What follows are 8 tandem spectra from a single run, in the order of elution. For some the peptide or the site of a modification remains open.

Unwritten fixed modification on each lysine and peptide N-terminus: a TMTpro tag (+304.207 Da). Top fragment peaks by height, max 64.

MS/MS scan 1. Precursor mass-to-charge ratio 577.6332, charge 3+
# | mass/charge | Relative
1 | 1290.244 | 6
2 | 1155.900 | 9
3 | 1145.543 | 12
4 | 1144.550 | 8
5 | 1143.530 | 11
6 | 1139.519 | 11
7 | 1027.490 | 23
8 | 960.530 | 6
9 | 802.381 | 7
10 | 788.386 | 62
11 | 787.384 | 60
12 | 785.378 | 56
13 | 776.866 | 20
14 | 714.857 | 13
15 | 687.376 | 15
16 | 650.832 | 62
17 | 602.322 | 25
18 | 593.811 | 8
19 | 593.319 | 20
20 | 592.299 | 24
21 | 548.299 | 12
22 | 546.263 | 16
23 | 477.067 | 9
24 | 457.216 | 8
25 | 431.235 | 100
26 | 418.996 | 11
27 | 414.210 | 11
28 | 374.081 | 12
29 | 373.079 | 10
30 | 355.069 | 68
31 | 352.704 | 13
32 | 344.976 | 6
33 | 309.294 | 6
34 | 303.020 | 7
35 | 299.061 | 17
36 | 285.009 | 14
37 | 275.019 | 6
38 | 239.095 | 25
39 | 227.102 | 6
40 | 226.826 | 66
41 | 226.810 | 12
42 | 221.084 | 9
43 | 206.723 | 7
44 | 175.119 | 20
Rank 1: QDRPQQQN(deam)QQR
Posterior probability: 99%
Competing matches: none
Mass error: -0.2 ppm | Explained intensity: 36% | Bond coverage: 7 of 10 | Order not fixed by the main ion series: Q1-D2, P4-Q5
Ions assigned:
- y1, 175.119
- y3, 431.235
- y4, 546.263
- y6, 802.381
- y8, 1027.490
- y9++, 592.299
- b2, 548.299
- b3++, 352.704
- b7++, 593.319
- b8++, 650.832
- b9++, 714.857
- y3-NH3, 414.210
- b3-NH3, 687.376

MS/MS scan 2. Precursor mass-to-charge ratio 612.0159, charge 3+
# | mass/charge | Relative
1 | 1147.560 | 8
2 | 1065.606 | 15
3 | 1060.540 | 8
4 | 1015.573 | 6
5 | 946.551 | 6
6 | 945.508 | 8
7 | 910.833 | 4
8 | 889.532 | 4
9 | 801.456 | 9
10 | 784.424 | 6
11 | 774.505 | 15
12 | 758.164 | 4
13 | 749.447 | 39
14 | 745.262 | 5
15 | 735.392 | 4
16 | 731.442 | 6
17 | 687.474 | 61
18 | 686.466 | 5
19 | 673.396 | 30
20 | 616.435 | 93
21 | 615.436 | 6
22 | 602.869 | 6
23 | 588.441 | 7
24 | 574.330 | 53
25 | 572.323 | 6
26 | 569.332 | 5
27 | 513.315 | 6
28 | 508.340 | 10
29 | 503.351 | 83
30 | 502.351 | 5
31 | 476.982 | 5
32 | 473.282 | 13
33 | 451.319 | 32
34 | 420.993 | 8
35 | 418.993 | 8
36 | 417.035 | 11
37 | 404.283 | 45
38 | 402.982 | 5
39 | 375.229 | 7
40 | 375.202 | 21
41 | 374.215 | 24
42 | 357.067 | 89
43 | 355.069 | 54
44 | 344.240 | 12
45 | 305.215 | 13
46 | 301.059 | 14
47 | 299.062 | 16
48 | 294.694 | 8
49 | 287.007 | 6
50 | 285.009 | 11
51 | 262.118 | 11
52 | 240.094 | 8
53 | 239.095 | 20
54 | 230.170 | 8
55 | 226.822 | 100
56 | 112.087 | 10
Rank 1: VVLASNGSQVTVSP(ox)R
Posterior probability: 40%
Competing matches: none
Ions assigned:
- y3, 375.202
- y10, 1060.540
- b1, 404.283
- b2, 503.351
- b3, 616.435
- b4, 687.474
- b5, 774.505
- b8-NH3, 1015.573
- a3, 588.441
- R-NH3 immonium, 112.087
- tag ion, 305.215

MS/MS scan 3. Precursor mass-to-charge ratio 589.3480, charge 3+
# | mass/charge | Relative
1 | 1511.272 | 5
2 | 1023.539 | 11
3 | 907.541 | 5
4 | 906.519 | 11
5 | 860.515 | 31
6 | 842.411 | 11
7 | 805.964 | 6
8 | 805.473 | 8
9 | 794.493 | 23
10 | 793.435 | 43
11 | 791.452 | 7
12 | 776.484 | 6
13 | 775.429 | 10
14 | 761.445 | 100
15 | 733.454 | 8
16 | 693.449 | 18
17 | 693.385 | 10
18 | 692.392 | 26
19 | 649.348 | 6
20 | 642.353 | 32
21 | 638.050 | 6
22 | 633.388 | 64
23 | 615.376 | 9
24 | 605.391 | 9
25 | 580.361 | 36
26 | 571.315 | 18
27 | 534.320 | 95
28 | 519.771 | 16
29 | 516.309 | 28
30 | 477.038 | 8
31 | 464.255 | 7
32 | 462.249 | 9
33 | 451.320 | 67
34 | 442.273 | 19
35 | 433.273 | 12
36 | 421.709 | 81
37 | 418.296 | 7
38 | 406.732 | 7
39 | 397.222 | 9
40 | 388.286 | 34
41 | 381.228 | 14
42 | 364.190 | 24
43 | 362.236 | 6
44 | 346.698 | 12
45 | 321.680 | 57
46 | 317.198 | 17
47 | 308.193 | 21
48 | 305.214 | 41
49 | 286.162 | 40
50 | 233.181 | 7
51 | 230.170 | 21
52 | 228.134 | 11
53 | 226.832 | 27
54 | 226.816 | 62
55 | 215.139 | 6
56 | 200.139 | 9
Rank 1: GATVQVITGSD(-h2o)K
Posterior probability: 55%
Competing matches: GATVQVITGS(-h2o)DK (30%)
Ions assigned (best match):
- y1, 451.320
- y4, 692.392
- y4++, 346.698
- y5, 793.435
- y5++, 397.222
- y6, 906.519
- b1, 362.236
- b2, 433.273
- b3, 534.320
- b4, 633.388
- b5, 761.445
- b6, 860.515
- y5-H2O, 775.429
- b3-H2O, 516.309
- b4-H2O, 615.376
- a4, 605.391
- a5, 733.454
- internal VQ-CO, 200.139
- internal IT, 215.139
- internal VQ, 228.134
- tag ion, 305.214

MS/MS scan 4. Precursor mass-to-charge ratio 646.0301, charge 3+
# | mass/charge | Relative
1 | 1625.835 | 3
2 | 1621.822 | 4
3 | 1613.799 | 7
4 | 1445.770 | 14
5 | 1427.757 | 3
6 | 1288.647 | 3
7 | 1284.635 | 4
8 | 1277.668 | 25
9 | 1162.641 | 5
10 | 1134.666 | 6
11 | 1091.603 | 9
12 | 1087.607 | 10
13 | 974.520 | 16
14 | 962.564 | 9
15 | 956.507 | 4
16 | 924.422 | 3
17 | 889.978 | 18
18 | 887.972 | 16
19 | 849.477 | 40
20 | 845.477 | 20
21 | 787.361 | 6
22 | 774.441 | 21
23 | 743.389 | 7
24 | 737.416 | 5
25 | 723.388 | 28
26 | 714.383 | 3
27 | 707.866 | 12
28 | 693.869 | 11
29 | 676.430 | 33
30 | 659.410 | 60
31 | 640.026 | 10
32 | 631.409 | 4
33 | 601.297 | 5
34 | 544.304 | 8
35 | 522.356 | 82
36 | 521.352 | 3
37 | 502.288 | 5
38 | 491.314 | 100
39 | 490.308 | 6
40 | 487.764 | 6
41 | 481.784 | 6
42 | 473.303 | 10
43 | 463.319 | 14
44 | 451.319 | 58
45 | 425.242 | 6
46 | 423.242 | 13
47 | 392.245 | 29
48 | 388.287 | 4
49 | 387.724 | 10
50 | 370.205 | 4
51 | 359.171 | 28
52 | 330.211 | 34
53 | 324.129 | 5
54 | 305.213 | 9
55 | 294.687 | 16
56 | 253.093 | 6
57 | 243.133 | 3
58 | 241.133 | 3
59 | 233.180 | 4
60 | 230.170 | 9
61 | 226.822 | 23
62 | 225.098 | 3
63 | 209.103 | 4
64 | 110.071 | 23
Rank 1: SVPAW(kyn)LEADHAK
Posterior probability: 80%
Competing matches: none
Ions assigned:
- y1, 451.319
- y2, 522.356
- y3++, 330.211
- y4, 774.441
- y4++, 387.724
- y5, 845.477
- y5++, 423.242
- y6, 974.520
- y6++, 487.764
- y7, 1087.607
- y7++, 544.304
- y10, 1445.770
- y10++, 723.388
- b1, 392.245
- b2, 491.314
- b4, 659.410
- b5, 849.477
- b6, 962.564
- b7, 1091.603
- b8, 1162.641
- b9, 1277.668
- b10++, 707.866
- b11++, 743.389
- y6-H2O, 956.507
- y10-H2O, 1427.757
- y10-H2O++, 714.383
- b2-H2O, 473.303
- a2, 463.319
- a4, 631.409
- p-H2O+++, 640.026
- internal HA, 209.103
- internal DH-CO, 225.098
- internal LE, 243.133
- internal DH, 253.093
- internal ADH, 324.129
- internal PAW(kyn), 359.171
- internal PAW(kyn)LE, 601.297
- H immonium, 110.071
- tag ion, 305.213

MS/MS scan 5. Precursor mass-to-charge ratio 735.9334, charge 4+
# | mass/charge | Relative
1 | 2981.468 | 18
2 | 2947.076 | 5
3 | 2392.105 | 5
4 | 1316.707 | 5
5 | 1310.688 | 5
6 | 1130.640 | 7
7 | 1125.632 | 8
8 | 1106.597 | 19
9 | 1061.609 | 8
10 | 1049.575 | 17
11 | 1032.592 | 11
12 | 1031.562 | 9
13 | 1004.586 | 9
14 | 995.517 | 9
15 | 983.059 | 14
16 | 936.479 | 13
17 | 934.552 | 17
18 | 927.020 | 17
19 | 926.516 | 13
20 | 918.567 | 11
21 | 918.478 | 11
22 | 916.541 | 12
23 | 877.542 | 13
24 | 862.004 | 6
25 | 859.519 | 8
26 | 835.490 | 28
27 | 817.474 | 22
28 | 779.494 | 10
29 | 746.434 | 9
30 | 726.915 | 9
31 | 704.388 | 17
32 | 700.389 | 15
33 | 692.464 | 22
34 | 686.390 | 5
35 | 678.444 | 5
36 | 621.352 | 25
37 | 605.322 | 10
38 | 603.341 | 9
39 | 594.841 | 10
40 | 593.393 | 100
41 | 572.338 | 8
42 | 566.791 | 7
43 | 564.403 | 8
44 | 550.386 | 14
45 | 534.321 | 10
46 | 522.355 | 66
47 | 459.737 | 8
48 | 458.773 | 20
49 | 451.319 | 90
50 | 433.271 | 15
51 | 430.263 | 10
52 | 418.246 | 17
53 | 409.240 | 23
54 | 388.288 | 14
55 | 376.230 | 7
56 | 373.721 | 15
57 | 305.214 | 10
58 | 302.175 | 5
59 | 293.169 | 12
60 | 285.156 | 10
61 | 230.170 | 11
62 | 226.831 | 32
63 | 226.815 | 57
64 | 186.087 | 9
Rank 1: QTSLTVN(deam)GPSKELVGQVAAK
Posterior probability: 99%
Competing matches: none
Mass error: -2.3 ppm | Explained intensity: 56% | Bond coverage: 15 of 19 | Order not fixed by the main ion series: L4-T5, P9-K11, G15-Q16
Ions assigned:
- y1, 451.319
- y2, 522.355
- y3, 593.393
- y4, 692.464
- y6, 877.542
- b1, 433.271
- b2, 534.321
- b3, 621.352
- b5, 835.490
- b6, 934.552
- b7, 1049.575
- b8, 1106.597
- b11++, 862.004
- b12++, 926.516
- b13++, 983.059
- b14++, 1032.592
- b3-H2O, 603.341
- b5-H2O, 817.474
- b6-H2O, 916.541
- b7-H2O, 1031.562
- internal GQ, 186.087
- internal VGQ, 285.156
- internal PSKE, 746.434
- internal PSKEL, 859.519
- tag ion, 305.214
- b12++ 13C, 927.020

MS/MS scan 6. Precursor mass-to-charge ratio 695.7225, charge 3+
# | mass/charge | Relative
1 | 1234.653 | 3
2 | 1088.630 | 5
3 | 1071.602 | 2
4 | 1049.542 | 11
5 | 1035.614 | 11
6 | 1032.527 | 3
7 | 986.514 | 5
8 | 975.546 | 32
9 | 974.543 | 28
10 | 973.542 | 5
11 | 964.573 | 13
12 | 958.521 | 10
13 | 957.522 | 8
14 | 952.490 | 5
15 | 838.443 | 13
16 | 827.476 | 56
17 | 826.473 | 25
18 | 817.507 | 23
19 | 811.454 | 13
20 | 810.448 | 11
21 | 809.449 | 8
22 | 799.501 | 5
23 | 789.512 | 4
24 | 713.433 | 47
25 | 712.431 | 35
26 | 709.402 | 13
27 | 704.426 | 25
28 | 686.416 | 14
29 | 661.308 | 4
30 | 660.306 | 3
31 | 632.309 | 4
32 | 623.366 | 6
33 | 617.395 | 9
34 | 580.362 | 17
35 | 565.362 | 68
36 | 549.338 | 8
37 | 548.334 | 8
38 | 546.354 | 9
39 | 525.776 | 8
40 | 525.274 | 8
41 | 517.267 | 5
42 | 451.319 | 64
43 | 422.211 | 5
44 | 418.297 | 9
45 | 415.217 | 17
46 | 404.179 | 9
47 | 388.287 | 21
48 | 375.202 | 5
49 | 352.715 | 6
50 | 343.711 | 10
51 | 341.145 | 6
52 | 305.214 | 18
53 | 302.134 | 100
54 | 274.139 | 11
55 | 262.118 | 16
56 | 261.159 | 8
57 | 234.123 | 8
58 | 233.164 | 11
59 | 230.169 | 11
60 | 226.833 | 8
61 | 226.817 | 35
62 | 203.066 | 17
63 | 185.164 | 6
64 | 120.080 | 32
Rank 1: IQASLFAPNEEEK as its M+1 isotope
Posterior probability: 99%
Competing matches: none
Explained intensity: 31% | Bond coverage: 12 of 12 | Order not fixed by the main ion series: none
Ions assigned:
- y1, 451.319
- y2, 580.362
- y3, 709.402
- y4, 838.443
- y5, 952.490
- y6, 1049.542
- y6++, 525.274
- b1, 418.297
- b2, 546.354
- b3, 617.395
- b4, 704.426
- b5, 817.507
- b6, 964.573
- b7, 1035.614
- b4-H2O, 686.416
- b5-H2O, 799.501
- a5, 789.512
- internal PNE, 341.145
- F immonium, 120.080
- tag ion, 305.214
- y6++ 13C, 525.776

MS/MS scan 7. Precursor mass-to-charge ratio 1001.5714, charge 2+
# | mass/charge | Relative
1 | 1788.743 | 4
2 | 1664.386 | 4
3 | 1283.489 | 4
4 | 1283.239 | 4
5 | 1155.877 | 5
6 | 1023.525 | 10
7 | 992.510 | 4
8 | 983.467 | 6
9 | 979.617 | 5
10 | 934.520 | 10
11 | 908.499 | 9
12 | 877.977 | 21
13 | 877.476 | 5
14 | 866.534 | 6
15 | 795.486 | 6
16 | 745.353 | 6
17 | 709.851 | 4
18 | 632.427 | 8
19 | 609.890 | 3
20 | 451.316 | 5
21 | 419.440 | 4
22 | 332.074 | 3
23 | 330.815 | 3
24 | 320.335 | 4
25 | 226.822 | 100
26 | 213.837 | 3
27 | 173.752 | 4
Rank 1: TLLYAIN(deam)GGVDEK
Posterior probability: 90%
Competing matches: none
Mass error: +0.1 ppm | Explained intensity: 20% | Bond coverage: 6 of 12 | Order not fixed by the main ion series: T1-L3, G8-E12
Ions assigned:
- y1, 451.316
- y6, 908.499
- y7, 1023.525
- b3, 632.427
- b4, 795.486
- b5, 866.534
- b6, 979.617

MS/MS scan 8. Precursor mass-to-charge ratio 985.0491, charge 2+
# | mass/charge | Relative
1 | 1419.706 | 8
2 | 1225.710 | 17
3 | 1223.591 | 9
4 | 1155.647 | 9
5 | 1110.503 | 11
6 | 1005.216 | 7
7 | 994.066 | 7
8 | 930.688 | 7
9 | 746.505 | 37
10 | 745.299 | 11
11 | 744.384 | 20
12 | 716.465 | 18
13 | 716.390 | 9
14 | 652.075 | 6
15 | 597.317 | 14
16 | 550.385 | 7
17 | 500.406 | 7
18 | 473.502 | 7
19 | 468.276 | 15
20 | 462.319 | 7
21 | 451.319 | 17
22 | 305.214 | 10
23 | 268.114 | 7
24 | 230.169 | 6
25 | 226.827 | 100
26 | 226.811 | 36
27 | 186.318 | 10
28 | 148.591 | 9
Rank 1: YEFPGD(-h2o)DIPVVK
Posterior probability: 45%
Competing matches: YEFPGDD(-h2o)IPVVK (45%)
Ions assigned (best match):
- y1, 451.319
- y2, 550.385
- y4, 746.505
- y9, 1225.710
- b1, 468.276
- b2, 597.317
- b3, 744.384
- b7, 1110.503
- b8, 1223.591
- b10, 1419.706
- a3, 716.390
- tag ion, 305.214

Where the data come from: The peptides result from digestion with trypsin. Source instrument: Orbitrap Fusion Lumos.